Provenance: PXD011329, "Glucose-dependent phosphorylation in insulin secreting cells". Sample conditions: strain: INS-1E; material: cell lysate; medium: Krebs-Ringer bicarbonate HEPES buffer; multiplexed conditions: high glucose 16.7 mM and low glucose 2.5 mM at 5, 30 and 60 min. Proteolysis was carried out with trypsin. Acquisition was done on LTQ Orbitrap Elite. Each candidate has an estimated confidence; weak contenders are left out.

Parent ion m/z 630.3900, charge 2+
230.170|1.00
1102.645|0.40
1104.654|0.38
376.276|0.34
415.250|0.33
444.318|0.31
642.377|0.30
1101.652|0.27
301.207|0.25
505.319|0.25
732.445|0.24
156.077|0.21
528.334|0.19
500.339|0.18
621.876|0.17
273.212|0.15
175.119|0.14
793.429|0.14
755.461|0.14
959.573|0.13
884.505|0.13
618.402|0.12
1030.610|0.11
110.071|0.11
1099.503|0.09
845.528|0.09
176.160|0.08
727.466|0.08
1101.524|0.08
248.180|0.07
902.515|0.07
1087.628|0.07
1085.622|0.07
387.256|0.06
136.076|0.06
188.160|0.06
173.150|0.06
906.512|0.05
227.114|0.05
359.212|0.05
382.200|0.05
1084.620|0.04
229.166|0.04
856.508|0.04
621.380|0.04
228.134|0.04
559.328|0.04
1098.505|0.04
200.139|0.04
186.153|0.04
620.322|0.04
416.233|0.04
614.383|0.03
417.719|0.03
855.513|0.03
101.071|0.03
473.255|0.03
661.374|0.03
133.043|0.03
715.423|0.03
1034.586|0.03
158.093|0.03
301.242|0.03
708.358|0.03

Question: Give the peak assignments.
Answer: y1+ (376.276), y2+ (505.319), y3+ (618.402), y4+ (732.445), y5+ (845.528), y6+ (959.573), b1+ (301.207), b2+ (415.250), b3+ (528.334), b4+ (642.377), b5+ (755.461), b6+ (884.505), y4-NH3+ (715.423), a1+ (273.212), a2+ (387.256), a3+ (500.339), a4+ (614.383), a5+ (727.466), a6+ (856.508), parent-H2O++ (621.380), parent-NH3++ (621.876), intact tag (230.170)

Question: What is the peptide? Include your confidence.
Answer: (+229.16)-ANINIEK(+229.16) (secure)